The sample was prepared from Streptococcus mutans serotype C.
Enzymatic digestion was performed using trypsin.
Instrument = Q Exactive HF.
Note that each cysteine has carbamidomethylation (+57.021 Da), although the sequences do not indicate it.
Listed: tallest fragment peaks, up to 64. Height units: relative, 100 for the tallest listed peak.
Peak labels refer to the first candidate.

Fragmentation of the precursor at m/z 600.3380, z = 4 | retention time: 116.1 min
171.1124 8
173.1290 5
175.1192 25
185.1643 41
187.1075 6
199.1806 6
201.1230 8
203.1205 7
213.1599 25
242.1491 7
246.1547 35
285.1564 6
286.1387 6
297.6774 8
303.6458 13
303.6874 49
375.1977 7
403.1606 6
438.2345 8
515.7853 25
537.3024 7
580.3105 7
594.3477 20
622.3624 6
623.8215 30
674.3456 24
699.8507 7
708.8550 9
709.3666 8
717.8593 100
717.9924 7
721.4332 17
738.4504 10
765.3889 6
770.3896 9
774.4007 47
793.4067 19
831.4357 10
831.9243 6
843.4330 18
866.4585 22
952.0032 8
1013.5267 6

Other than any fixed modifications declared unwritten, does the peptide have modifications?
None.

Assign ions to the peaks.
internal GL	171.1124
internal IS-28	173.1290
y1	175.1192
a2	185.1643
internal IS	201.1230
b2	213.1599
internal GIA	242.1491
y2	246.1547
internal LNG	285.1564
y3	375.1977
y9^2	515.7853
b6-17	537.3024
y10^2	580.3105
y11^2	623.8215
y12^2	674.3456
y13-18^2	708.8550
y13^2	717.8593
b8-17	721.4332
b8	738.4504
y14-18^2	765.3889
y14^2	774.4007
y7-17	843.4330
y16^2	866.4585
y9-17	1013.5267

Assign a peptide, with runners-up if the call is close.
VLNGLGIAIISTSEGLLTDREAR, probability 0.99

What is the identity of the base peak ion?
At m/z 717.8593 the ion is y13^2, which denotes the last 13 residues (STSEGLLTDREAR), charge 2+.